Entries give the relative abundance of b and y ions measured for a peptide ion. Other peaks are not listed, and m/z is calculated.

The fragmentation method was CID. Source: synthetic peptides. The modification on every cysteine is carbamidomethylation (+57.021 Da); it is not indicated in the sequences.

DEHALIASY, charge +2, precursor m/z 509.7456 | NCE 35
'837.410','91' "b8"
'774.414','1' "y7"
'750.378','100' "b7"
'679.341','89' "b6"
'637.356','1' "y6"
'566.318','26' "y5"
'453.173','20' "b4"
'419.209','18' "b8++"
'382.136','1' "b3"
'340.150','44' "y3"
'269.113','76' "y2"
'182.081','60' "y1"

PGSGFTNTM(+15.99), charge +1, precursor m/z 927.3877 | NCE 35
'830.335','13' "y8"
'773.313','13' "y7"
'762.342','100' "b8"
'686.281','5' "y6"
'661.294','44' "b7"
'629.260','4' "y5"
'547.251','20' "b6"
'482.192','13' "y4"
'446.203','15' "b5"
'381.144','4' "y3"
'299.135','1' "b4"

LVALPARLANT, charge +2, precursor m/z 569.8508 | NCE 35
'926.542','26' "y9"
'905.593','13' "b9"
'855.505','6' "y8"
'834.556','3' "b8"
'742.421','100' "y7"
'721.472','5' "b7"
'645.368','3' "y6"
'513.309','4' "y10++"
'510.322','20' "b10++"
'494.334','2' "b5"
'463.775','3' "y9++"
'453.300','1' "b9++"
'428.256','2' "y8++"
'418.230','2' "y4"
'397.281','30' "b4"
'371.714','5' "y7++"
'287.669','1' "y5++"
'284.197','26' "b3"
'234.108','3' "y2"
'213.160','12' "b2"

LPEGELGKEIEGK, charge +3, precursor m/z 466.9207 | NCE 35
'696.356','1' "b7"
'643.335','100' "y12++"
'639.335','2' "b6"
'598.314','9' "b11++"
'594.809','21' "y11++"
'575.304','3' "y5"
'530.288','7' "y10++"
'526.251','3' "b5"
'446.261','2' "y4"
'437.256','7' "y8++"
'211.144','2' "b2"
'204.134','7' "y2"

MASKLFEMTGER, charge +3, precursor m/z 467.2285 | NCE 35
'982.466','1' "y8"
'938.447','2' "b8"
'807.407','8' "b7"
'722.314','3' "y6"
'678.364','3' "b6"
'634.819','100' "y11++"
'613.283','1' "b11++"
'599.300','70' "y10++"
'593.271','12' "y5"
'555.784','3' "y9++"
'531.296','1' "b5"
'520.251','7' "b9++"
'462.231','27' "y4"
'435.195','3' "y7++"
'418.212','2' "b4"
'404.207','9' "b7++"
'361.183','20' "y3"
'339.686','1' "b6++"
'304.162','2' "y2"
'297.139','5' "y5++"
'231.619','4' "y4++"
'203.085','10' "b2"
'175.119','11' "y1"

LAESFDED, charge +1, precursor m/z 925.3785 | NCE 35
'812.294','8' "y7"
'792.341','100' "b7"
'741.257','44' "y6"
'663.298','75' "b6"
'612.215','35' "y5"
'548.271','25' "b5"
'525.183','13' "y4"
'401.203','14' "b4"
'378.114','4' "y3"
'314.171','5' "b3"
'263.087','1' "y2"

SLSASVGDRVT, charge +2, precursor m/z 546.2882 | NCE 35
'972.511','25' "b10"
'891.453','27' "y9"
'873.442','34' "b9"
'804.421','8' "y8"
'733.384','21' "y7"
'717.341','2' "b8"
'646.352','18' "y6"
'602.314','2' "b7"
'490.262','11' "y4"
'486.759','100' "b10++"
'446.225','20' "b5"
'437.225','35' "b9++"
'375.235','11' "y3"
'359.193','3' "b4"
'288.155','4' "b3"
'219.134','4' "y2"
'201.123','7' "b2"

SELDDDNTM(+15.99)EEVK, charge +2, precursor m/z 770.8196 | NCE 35
'1394.526','13' "b12"
'1324.557','11' "y11"
'1295.458','7' "b11"
'1211.473','38' "y10"
'1166.415','4' "b10"
'1096.446','30' "y9"
'1037.373','5' "b9"
'981.419','23' "y8"
'890.337','4' "b8"
'866.392','16' "y7"
'789.290','2' "b7"
'752.349','26' "y6"
'727.304','3' "y12++"
'675.247','9' "b6"
'662.782','100' "y11++"
'651.302','11' "y5"
'606.240','1' "y10++"
'560.220','9' "b5"
'548.727','2' "y9++"
'504.266','14' "y4"
'445.193','8' "b4"
'375.224','4' "y3"
'330.166','7' "b3"
'246.181','3' "y2"
'217.082','2' "b2"